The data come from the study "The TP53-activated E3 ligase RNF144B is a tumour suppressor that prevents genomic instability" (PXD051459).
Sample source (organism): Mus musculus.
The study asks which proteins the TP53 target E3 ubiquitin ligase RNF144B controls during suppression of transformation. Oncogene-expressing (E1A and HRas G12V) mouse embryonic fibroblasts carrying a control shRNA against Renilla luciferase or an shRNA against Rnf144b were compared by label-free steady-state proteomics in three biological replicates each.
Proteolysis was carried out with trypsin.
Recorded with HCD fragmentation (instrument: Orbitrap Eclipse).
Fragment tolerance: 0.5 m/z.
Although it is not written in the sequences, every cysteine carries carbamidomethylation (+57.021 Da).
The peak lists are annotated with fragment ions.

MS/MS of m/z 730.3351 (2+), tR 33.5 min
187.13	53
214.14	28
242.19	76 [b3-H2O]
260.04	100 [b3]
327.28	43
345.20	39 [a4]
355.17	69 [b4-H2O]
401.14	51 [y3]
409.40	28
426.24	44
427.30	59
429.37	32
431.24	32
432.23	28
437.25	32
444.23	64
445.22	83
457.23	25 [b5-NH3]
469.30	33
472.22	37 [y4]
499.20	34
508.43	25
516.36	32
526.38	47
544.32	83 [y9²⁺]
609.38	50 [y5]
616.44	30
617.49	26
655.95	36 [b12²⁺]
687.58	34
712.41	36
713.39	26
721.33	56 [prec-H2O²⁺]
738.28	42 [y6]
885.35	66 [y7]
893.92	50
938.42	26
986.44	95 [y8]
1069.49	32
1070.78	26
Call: TGTITTFEHAHNM (99%)
Mods: none
Molecular formula: C62H94N18O21S
Cleavages seen: 9 of 12
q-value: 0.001
Termini: one end was not made by the enzyme